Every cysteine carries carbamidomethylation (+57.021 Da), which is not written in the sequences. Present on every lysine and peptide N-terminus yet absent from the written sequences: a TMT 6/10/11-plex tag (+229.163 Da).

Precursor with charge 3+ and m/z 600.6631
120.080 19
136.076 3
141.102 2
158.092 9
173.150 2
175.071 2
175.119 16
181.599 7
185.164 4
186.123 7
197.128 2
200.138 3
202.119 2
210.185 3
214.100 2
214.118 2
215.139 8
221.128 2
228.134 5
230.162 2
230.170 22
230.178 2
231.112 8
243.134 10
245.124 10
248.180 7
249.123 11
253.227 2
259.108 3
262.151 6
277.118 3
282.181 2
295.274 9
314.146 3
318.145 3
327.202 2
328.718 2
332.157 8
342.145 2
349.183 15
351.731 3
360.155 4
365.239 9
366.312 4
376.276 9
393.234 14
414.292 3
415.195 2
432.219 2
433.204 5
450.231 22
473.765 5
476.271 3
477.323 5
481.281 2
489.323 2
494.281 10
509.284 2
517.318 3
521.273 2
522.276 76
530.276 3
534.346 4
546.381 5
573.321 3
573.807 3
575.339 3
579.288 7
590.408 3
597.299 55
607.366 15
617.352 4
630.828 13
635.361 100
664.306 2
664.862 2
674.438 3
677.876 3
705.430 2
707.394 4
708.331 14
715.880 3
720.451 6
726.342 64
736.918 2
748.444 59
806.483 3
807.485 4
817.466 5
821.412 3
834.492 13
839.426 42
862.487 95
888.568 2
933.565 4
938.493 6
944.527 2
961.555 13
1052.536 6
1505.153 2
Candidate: YELLNVLEFTSSR
Confidence: secure, 99%
Formula: C79[13C]4H131N18[15N]O25
Error: +0.4 ppm
Matched intensity: 82%
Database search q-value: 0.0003
Source protein: Phospholipid-transporting ATPase (Atp8a1, A6JDA0)
Residues: 526-538
Protein's organism: Rattus norvegicus
Observed mass: 1798.967 Da
Residues the ladder does not order: none
What each peak is: 120.080: immonium F, 136.076: immonium Y, 158.092: y1-NH3+, 175.071: internal-SS, 175.119: y1+, 186.123: internal-NV-CO, 200.138: internal-LN-CO, 214.118: internal-NV, 215.139: internal-EL-CO, 221.128: internal-FT-CO, 228.134: internal-LN, 230.170: cleaved tag, 231.112: internal-FT-H2O, 243.134: internal-EL, 245.124: y2-NH3+, 249.123: internal-FT, 259.108: internal-EF-H2O, 262.151: y2+, 277.118: internal-EF, 327.202: internal-LNV, 332.157: y3-NH3+, 349.183: y3+, 365.239: a1+, 393.234: b1+, 432.219: y4-H2O+, 433.204: y4-NH3+, 450.231: y4+, 494.281: a2+, 522.276: b2+, 579.288: y5-H2O+, 597.299: y5+, 607.366: a3+, 617.352: b3-H2O+, 635.361: b3+, 708.331: y6-H2O+, 720.451: a4+, 726.342: y6+, 748.444: b4+, 821.412: y7-H2O+, 834.492: a5+, 839.426: y7+, 862.487: b5+, 933.565: a6+, 938.493: y8+, 944.527: b6-NH3+, 961.555: b6+, 1052.536: y9+

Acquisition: This sample is of Rattus norvegicus origin. Recorded for this sample: material: whole brain. Digestion protease: trypsin. The measurements used Orbitrap Fusion as the mass spectrometer and HCD for fragmentation.